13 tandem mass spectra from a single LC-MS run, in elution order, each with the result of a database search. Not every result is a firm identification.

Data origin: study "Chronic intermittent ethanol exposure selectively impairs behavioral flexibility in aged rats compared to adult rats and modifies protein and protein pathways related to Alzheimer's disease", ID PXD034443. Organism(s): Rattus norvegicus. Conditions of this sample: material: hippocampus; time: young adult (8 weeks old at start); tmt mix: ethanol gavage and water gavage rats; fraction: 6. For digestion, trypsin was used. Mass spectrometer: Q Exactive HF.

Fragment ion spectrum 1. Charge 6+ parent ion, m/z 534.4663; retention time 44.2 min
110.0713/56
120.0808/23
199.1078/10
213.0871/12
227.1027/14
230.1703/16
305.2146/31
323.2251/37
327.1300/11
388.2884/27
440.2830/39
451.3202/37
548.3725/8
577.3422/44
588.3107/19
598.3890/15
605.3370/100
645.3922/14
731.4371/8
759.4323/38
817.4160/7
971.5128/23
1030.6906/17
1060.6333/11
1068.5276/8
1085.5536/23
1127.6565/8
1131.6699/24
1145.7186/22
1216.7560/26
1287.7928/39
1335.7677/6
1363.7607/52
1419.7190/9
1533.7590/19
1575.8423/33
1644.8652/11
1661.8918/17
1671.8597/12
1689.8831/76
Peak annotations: -
Best hit: unidentified

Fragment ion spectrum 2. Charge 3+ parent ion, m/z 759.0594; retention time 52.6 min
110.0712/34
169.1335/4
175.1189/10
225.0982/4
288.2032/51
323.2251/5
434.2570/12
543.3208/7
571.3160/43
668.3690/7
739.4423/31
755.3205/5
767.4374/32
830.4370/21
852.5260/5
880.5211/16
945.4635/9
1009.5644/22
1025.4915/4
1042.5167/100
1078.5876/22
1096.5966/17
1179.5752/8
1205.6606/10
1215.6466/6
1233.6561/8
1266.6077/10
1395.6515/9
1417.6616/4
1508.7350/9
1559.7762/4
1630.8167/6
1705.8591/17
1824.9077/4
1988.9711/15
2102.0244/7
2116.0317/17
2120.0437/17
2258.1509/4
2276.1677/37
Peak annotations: 1042.5167 [y9], 288.2032 [y2], 571.3160 [b2], 110.0712 [imm H], 767.4374 [b4], 739.4423 [a4], 1078.5876 [b7-H2O], 1009.5644 [b6], 830.4370 [y7], 1096.5966 [b7], 880.5211 [b5], 434.2570 [b1], 1205.6606 [a8], 1266.6077 [y11], 175.1189 [y1], 1508.7350 [y13], 1395.6515 [y12], 945.4635 [y8], 1179.5752 [y10], 1233.6561 [b8], 543.3208 [a2], 668.3690 [b3], 1630.8167 [b12], 1215.6466 [b8-H2O], 852.5260 [a5], 225.0982 [int SH], 1025.4915 [y9-NH3], 1559.7762 [b11]
Best hit: [TMTpro]-EHPVIESHPDNALEDLR
Estimated confidence: near certain, 99%
Monoisotopic mass: 2274.1565 Da
Mass error: -0.1 ppm
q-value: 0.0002
Stretches of unproven order: L13-D15

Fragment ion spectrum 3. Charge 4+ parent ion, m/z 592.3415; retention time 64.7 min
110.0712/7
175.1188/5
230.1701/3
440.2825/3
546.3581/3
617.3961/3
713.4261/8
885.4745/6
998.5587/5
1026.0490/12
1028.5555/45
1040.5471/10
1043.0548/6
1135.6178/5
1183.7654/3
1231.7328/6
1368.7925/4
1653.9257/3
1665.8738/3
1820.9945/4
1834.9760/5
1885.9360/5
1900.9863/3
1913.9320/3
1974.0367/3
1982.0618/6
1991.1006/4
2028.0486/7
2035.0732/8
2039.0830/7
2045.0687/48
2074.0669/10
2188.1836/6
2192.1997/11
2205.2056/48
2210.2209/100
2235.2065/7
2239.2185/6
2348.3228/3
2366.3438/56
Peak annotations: -
Best hit: no confident match

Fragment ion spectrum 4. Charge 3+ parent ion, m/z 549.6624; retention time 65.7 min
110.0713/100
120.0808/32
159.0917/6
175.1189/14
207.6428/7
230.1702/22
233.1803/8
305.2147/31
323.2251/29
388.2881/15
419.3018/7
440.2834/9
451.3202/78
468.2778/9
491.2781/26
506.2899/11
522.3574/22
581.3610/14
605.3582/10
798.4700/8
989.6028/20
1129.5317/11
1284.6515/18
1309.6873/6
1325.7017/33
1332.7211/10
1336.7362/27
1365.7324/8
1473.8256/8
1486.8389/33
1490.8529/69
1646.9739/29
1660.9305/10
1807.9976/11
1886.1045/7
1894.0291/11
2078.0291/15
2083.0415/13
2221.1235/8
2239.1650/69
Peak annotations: -
Best hit: no reliable match

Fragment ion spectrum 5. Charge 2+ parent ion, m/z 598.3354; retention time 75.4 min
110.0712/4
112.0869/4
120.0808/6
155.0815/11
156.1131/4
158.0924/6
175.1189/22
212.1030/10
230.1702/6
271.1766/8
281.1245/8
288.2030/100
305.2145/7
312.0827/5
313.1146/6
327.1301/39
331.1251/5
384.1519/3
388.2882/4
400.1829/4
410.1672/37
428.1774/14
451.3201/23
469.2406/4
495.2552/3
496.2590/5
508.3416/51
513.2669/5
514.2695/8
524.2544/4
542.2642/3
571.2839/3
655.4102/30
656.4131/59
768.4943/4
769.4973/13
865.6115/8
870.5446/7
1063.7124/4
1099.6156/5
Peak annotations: -
Best hit: not identified

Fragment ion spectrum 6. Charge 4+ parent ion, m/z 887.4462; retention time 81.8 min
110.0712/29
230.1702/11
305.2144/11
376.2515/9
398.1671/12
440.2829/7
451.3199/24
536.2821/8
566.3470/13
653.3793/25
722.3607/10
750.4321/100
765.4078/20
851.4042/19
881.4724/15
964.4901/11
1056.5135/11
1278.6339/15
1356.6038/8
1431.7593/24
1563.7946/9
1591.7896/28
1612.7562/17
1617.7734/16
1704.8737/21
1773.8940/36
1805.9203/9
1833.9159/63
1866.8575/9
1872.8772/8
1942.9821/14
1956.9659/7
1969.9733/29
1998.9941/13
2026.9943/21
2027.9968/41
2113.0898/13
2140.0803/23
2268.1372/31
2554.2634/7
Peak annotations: -
Best hit: no reliable match

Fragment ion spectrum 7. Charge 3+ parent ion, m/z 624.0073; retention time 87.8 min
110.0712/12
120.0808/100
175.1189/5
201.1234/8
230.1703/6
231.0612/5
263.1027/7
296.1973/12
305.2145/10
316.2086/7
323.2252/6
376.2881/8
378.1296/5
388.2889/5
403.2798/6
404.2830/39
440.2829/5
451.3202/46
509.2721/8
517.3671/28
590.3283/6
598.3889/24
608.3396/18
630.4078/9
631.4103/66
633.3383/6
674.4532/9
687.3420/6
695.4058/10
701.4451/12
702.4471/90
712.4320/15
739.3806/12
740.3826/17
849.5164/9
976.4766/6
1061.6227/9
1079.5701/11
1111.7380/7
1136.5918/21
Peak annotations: -
Best hit: none found

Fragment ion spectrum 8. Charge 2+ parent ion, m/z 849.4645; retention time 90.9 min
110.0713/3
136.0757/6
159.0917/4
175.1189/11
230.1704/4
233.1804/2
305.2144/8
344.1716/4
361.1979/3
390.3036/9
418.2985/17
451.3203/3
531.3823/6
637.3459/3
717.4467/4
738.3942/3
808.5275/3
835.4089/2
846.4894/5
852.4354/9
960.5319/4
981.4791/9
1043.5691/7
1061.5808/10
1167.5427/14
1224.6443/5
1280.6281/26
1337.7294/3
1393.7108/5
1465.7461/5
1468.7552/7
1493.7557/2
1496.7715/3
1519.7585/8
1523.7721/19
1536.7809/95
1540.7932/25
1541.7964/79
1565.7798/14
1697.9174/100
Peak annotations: -
Best hit: unidentified

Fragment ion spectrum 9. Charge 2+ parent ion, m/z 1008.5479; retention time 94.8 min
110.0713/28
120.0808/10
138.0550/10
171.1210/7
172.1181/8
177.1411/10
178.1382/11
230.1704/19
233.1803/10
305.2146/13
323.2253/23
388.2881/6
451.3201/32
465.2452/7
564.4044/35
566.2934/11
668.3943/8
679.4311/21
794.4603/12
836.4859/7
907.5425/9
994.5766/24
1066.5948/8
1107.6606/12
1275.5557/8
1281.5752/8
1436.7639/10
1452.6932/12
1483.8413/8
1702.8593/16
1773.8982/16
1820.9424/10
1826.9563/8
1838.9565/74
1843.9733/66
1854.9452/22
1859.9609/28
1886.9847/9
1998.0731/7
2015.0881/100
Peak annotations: 564.4044 [y2], 451.3201 [y1], 110.0713 [imm H], 679.4311 [y3], 305.2146 [tag ion], 1452.6932 [b10], 120.0808 [imm F]
Best hit: [TMTpro]-SC[Carbamidomethyl]PTGVFHFDIK[TMTpro]
Estimated confidence: toss-up, 60%

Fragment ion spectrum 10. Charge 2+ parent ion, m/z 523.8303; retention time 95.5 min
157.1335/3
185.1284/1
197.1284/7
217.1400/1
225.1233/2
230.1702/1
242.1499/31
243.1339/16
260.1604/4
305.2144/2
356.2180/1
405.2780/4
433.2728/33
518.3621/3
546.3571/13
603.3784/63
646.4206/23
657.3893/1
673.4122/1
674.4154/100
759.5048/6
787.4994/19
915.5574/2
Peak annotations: 674.4154 [b4], 603.3784 [b3], 433.2728 [b1], 242.1499 [y2-H2O], 646.4206 [a4], 787.4994 [b5], 243.1339 [y2-NH3], 546.3571 [b2], 759.5048 [a5], 260.1604 [y2], 405.2780 [a1], 518.3621 [a2], 157.1335 [int AL-CO], 305.2144 [tag ion], 915.5574 [b6], 185.1284 [int AL], 356.2180 [y3-NH3], 657.3893 [b4-NH3]
Best hit: [TMTpro]-QIGALQL
Estimated confidence: very likely, 90%
Monoisotopic mass: 1045.6456 Da
Mass error: +0.4 ppm
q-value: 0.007
Protein's organism: Rattus norvegicus
Stretches of unproven order: none

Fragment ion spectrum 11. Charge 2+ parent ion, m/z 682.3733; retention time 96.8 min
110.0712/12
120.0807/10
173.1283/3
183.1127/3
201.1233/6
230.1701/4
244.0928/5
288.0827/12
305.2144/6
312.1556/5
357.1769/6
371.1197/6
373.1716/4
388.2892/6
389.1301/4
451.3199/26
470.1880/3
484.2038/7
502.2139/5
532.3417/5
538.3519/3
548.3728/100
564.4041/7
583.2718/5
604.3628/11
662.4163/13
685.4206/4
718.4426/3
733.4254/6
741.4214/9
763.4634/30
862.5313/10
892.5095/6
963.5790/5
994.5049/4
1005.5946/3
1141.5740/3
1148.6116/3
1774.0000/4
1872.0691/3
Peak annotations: -
Best hit: unidentified

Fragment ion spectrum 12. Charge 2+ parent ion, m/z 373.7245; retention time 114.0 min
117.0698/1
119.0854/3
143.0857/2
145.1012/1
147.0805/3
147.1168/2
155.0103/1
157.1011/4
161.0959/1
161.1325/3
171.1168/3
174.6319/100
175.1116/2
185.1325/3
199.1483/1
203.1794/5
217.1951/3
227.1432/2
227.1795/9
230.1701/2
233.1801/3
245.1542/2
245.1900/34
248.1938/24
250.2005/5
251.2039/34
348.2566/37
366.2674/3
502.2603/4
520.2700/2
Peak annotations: -
Best hit: unassigned

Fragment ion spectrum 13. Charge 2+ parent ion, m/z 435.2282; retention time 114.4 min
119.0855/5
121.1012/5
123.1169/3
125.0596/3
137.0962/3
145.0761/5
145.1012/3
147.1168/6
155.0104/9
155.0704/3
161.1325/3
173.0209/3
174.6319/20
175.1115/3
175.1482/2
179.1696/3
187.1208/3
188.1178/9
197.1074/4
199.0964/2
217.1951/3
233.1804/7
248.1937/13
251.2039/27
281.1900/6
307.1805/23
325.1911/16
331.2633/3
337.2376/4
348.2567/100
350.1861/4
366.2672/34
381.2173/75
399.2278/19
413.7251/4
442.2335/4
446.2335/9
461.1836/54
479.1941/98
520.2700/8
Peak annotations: -
Best hit: unknown